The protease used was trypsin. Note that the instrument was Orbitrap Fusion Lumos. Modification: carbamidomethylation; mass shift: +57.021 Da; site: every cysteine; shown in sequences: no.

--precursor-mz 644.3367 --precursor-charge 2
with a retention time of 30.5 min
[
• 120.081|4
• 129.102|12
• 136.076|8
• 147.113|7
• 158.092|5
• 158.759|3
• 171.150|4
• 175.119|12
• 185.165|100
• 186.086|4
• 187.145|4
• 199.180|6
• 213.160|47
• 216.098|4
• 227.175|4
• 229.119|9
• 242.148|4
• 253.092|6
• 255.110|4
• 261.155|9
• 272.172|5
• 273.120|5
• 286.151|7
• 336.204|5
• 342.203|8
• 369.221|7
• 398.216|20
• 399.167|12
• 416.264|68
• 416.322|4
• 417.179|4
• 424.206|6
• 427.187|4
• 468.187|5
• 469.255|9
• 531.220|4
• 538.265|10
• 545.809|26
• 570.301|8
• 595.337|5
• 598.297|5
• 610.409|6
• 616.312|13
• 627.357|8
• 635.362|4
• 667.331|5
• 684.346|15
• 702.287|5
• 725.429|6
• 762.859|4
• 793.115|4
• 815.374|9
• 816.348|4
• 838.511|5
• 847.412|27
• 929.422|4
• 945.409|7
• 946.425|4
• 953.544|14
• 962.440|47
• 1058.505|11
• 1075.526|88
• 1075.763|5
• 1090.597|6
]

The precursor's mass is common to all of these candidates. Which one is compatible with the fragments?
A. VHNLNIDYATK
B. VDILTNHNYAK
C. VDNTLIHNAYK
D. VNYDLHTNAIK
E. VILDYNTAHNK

VILDYNTAHNK, option E. Counting the matched b and y ions gives 2 for A, 3 for B, 1 for C, 1 for D and 12 for E.

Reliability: 0.99
Peak assignments: 147.113 -> y1 +K; 261.155 -> y2 +N; 398.216 -> y3 +H; 469.255 -> y4 +A; 570.301 -> y5 +T; 684.346 -> y6 +N; 847.412 -> y7 +Y; 424.206 -> y7²⁺; 962.440 -> y8 +D; 1075.526 -> y9 +L; 538.265 -> y9²⁺; 213.160 -> b2 +VI; 129.102 -> y1-H2O; 945.409 -> y8-NH3; 1058.505 -> y9-NH3; 185.165 -> a2; 199.180 -> int(IL-CO); 216.098 -> int(NT); 227.175 -> int(IL); 229.119 -> int(LD); 342.203 -> int(ILD); 136.076 -> imm. Y